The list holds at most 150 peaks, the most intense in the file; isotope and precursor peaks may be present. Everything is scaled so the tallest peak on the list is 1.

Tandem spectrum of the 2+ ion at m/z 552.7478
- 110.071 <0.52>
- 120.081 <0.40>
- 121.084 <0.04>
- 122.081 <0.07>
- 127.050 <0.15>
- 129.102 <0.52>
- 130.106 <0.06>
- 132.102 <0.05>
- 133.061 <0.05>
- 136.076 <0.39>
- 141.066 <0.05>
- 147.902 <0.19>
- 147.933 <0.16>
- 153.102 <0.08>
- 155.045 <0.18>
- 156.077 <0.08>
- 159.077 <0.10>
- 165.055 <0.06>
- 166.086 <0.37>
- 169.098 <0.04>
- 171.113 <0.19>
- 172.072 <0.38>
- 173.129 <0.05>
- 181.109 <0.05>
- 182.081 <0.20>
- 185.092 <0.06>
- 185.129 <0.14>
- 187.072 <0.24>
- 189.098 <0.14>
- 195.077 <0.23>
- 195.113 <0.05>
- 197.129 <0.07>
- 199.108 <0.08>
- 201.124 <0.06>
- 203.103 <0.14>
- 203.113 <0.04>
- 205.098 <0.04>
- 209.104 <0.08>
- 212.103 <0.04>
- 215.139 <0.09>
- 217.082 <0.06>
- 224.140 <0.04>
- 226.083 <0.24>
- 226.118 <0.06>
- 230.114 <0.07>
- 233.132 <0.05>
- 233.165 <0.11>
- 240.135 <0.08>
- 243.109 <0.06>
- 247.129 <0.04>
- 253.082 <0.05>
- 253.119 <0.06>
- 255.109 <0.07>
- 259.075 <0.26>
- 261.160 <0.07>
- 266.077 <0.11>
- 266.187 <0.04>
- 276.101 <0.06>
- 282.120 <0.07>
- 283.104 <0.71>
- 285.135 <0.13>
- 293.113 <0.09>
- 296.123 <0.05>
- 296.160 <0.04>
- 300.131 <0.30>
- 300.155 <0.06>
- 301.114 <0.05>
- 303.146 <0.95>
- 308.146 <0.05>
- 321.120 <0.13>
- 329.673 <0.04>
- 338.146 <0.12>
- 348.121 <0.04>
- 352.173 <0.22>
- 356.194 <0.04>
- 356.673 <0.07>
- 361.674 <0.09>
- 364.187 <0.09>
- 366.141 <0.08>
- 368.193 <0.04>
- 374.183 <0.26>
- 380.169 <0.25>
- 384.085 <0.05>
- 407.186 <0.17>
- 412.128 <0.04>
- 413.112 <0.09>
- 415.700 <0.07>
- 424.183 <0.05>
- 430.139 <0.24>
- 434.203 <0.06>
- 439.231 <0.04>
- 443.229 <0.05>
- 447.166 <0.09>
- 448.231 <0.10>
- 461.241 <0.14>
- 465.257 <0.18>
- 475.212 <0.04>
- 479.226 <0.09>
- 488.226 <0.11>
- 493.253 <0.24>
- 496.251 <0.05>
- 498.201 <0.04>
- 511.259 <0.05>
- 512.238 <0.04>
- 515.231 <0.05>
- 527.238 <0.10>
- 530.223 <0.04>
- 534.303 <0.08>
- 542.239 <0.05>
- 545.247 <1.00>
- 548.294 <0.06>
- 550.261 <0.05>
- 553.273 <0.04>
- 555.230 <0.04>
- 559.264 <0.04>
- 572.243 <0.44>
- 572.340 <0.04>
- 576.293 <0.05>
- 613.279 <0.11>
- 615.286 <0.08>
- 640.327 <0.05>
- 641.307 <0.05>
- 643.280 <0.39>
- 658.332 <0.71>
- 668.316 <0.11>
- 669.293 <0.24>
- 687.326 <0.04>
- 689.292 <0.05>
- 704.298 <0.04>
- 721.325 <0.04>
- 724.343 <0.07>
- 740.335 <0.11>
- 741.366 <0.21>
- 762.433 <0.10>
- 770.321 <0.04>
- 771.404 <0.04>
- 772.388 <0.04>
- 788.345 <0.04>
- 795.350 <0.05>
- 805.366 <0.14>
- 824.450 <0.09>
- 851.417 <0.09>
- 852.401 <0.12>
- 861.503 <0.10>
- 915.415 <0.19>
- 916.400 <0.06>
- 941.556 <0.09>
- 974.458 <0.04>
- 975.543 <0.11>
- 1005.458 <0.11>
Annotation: 166.086 (y1+) | 303.146 (y2+) | 374.183 (y3+) | 488.226 (y4+) | 545.247 (y5+) | 658.332 (y6+) | 329.673 (y6++) | 805.366 (y7+) | 172.072 (b2+) | 300.131 (b3+) | 447.166 (b4+) | 285.135 (y2-H2O+) | 641.307 (y6-NH3+) | 741.366 (y7-CH4SO+) | 788.345 (y7-NH3+) | 916.400 (y8-NH3+) | 155.045 (b2-NH3+) | 282.120 (b3-H2O+) | 283.104 (b3-NH3+) | 430.139 (b4-NH3+) | 496.251 (b5-CH4SO+) | 542.239 (b5-H2O+) | 553.273 (b6-CH4SO+) | 243.109 (int(GNA)) | 356.194 (int(LGNA)) | 380.169 (int(GNAH)) | 110.071 (Imm-H) | 120.081 (Imm-F) | 121.084 (Imm-F M+1)
Candidate: GNQM[Oxidation]LGNAHF, 99%
PTMs: oxidation on M4 | Matched intensity: 39% | Source protein: Large ribosomal subunit protein eL13 (rpl-13, P91128) | Protein positions: 5-14 | Protein's organism: Caenorhabditis elegans | Termini: one end was not made by the enzyme | Order not shown by the fragments: G1-N2

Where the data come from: The sample was obtained from Caenorhabditis elegans. Enzyme: chymotrypsin.